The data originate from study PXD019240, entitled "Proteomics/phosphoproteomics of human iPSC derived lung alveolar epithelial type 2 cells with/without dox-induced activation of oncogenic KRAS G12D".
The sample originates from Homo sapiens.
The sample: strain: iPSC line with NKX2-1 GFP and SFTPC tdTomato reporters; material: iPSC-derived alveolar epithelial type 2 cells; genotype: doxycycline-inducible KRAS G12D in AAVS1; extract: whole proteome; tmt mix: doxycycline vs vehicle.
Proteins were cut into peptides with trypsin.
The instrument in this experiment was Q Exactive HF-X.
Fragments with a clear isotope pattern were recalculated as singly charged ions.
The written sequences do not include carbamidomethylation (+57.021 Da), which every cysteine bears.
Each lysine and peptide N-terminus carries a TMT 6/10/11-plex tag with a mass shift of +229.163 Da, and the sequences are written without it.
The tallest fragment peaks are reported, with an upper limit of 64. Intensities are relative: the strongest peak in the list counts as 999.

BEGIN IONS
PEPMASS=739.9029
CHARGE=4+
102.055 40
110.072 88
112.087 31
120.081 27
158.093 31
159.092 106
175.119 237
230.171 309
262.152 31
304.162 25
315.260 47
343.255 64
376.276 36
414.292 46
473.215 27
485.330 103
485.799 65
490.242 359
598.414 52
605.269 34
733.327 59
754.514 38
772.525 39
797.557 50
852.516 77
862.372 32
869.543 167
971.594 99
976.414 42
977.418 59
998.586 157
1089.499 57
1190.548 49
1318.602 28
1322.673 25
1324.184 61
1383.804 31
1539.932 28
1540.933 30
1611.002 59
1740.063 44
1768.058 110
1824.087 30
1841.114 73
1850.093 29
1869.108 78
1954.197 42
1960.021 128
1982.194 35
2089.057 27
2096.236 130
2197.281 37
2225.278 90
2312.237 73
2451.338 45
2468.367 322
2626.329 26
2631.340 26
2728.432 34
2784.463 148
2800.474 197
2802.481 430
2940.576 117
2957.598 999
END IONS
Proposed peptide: LAALRDEPSKVQTLNEQDWER
Match probability: 99%
PTMs: only the fixed ones
Formula: C123[13C]8H212N34[15N]2O41
Monoisotopic mass: 2955.5820 Da
Precursor mass error: +0.2 ppm
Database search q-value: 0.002
Protein: Liprin-alpha-1 (PPFIA1, Q13136)
Protein positions: 560-580
Organism: Homo sapiens
Observed mass: 2955.582 Da
Order taken from the database: P8-K10
Annotation:
y3 490.24
whole tag 230.17
y1 175.12
b6 869.54
b7 998.59
immonium W 159.09
b3 485.33
b6-17 852.52
b1 343.26
y5 733.33
y8 1089.50
b4 598.41
y9 1190.55
a1 315.26
b2 414.29
y7 976.41
immonium E 102.06
b5 754.51
y4 605.27
y6 862.37
y1-17 158.09
immonium R-17 112.09
b10 M+1 1540.93
b13-18 1850.09
b10 1539.93
y10 1318.60
y3-17 473.22
y2 304.16